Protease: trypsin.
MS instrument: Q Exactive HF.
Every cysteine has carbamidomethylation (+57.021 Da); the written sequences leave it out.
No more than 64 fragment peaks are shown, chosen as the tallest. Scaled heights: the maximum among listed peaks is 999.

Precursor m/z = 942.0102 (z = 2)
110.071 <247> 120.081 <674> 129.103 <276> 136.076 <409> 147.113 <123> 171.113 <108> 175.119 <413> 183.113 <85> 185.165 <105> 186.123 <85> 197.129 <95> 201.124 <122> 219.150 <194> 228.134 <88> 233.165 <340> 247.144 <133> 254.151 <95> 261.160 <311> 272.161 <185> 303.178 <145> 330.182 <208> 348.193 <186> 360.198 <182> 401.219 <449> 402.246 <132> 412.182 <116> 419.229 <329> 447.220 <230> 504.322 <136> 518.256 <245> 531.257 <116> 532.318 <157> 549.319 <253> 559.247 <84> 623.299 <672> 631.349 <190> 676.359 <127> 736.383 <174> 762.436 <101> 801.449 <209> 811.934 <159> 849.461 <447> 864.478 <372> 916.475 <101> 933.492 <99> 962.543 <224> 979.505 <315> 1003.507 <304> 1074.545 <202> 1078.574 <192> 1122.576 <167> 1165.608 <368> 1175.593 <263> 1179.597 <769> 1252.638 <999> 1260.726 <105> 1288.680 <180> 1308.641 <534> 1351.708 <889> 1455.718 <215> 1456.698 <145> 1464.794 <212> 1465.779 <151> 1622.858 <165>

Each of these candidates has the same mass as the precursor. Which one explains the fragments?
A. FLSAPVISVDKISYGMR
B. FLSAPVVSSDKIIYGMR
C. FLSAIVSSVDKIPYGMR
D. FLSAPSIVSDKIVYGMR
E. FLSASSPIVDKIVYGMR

C
Looking at matched b and y ions, we get 7 for A, 9 for B, 18 for C, 7 for D and 7 for E.

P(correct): 0.99
Explained peaks: 1252.64 = y11, 1351.71 = y12, 120.08 = Imm-F, 623.30 = y5, 401.22 = b4-H2O, 175.12 = y1, 136.08 = Imm-Y, 864.48 = y7, 1165.61 = y10, 233.17 = a2, 419.23 = b4, 979.51 = y8, 261.16 = b2, 1464.79 = y13, 330.18 = b3-H2O, 1078.57 = y9, 348.19 = b3, 272.16 = int. LSA, 736.38 = y6, 1622.86 = y15, 811.93 = y15²⁺, 532.32 = b5, 504.32 = a5, 676.36 = y12²⁺, 201.12 = int. LS, 1260.73 = b12, 933.49 = prec-NH3²⁺, 254.15 = int. LSA-H2O, 183.11 = int. LS-H2O